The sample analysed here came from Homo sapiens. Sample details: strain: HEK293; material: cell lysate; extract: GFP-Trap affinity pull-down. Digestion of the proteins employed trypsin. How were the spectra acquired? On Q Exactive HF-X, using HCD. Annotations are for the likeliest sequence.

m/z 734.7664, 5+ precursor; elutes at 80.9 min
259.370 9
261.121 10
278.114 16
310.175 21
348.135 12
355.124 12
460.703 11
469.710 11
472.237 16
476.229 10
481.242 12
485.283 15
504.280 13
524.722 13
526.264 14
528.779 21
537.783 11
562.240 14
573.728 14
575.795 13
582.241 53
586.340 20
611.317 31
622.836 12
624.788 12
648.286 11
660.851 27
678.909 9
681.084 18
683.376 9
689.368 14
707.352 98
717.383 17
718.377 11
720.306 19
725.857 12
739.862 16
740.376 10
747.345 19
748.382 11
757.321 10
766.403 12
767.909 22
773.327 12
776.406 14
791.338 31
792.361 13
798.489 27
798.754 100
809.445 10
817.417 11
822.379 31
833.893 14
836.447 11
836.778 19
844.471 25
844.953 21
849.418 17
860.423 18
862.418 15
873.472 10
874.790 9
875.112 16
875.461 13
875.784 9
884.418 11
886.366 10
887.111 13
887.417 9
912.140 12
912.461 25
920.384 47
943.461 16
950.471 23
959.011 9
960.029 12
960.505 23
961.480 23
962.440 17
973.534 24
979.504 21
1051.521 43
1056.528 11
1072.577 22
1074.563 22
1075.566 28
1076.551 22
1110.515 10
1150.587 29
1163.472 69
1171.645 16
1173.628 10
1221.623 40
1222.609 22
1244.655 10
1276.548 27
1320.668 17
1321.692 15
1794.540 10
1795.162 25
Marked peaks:
310.175,y2
707.352,y5
822.379,y6
950.471,y7
1051.521,y8
526.264,y8²⁺
1150.587,y9
575.795,y9²⁺
1221.623,y10
611.317,y10²⁺
660.851,y11²⁺
717.383,y12²⁺
767.909,y13²⁺
960.029,y17²⁺
1075.566,y19²⁺
766.403,y20³⁺
798.754,y21³⁺
836.447,y22³⁺
874.790,y23³⁺
960.505,y25³⁺
278.114,b2
562.240,b4
720.306,b6
791.338,b7
920.384,b8
460.703,b8²⁺
524.722,b9²⁺
1163.472,b10
582.241,b10²⁺
1276.548,b11
773.327,b7-H2O
573.728,b10-NH3²⁺
1110.515,b20-NH3²⁺
348.135,internal-PFC
476.229,internal-PFCK
836.778,y22³⁺ iso1
Candidates, best first:
1. YNFHGTAEQDLPFCKGDVLTIVAVTKDPNWYK [high, 99%]
Mods: none; Chemical formula: C169H249N41O49S; Calculated monoisotopic mass: 3668.7974 Da; Share of listed intensity explained: 51%; Cleavages seen: 21 of 31; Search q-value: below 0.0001; Source protein: Tyrosine-protein kinase CSK (CSK, P41240); Species: Homo sapiens; Residues the ladder does not order: Y1-N2, F3-H4, G5-T6, C14-K15, G16-L19, P28-W30, Y31-K32